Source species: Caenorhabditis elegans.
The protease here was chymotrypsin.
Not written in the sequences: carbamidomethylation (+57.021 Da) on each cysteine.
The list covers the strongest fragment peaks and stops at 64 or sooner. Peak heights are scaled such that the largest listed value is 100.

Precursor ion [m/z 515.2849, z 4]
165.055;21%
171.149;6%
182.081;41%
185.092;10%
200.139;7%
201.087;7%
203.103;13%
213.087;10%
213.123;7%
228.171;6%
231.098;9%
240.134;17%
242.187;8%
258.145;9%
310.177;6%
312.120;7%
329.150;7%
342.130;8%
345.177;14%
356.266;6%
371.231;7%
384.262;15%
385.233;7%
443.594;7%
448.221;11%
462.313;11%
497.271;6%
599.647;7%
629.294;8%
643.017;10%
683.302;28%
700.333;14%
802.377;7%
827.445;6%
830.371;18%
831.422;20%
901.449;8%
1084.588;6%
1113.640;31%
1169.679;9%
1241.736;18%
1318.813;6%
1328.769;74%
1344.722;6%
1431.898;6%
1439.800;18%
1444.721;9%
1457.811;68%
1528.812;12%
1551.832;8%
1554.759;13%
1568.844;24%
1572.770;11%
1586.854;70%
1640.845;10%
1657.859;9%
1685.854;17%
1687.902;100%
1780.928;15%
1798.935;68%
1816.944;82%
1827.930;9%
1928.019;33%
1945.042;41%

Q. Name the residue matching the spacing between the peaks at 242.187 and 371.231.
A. Gap of 129.044 observed, consistent with residue mass 129.043 for glutamate (E).

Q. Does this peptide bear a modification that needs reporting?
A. Nope.

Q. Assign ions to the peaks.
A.
- 1113.64: y9
- 1241.74: y10 +K
- 1328.77: y11 +S
- 443.59: y11^3
- 1457.81: y12 +E
- 1586.85: y13 +E
- 1687.90: y14 +T
- 1816.94: y15 +E
- 1945.04: y16 +K
- 242.19: b2 +LK
- 371.23: b3 +E
- 643.02: b16^3
- 1439.80: y12-H2O
- 1568.84: y13-H2O
- 1798.94: y15-H2O
- 1928.02: y16-NH3
- 200.14: int(KA)
- 203.10: int(ET-CO)
- 213.09: int(ET-H2O)
- 231.10: int(ET)
- 240.13: int(KE-H2O)
- 258.15: int(KE)
- 345.18: int(ESK)

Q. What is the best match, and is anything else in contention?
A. LKETEESKARVEREQLL
Posterior probability: 99%

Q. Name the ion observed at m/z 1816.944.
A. The peak at m/z 1816.944 is assigned to y15, which represents the last 15 residues (ETEESKARVEREQLL), charge 1+.

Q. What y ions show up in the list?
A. y9, y10, y11, y12, y13, y14, y15 and y16.

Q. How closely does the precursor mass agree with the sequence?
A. With a calculated m/z of 515.2852, the error comes to -0.6 ppm.

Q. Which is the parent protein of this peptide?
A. ATP synthase F(0) complex subunit B2, mitochondrial (asb-2, Q19126), residues 254 to 270.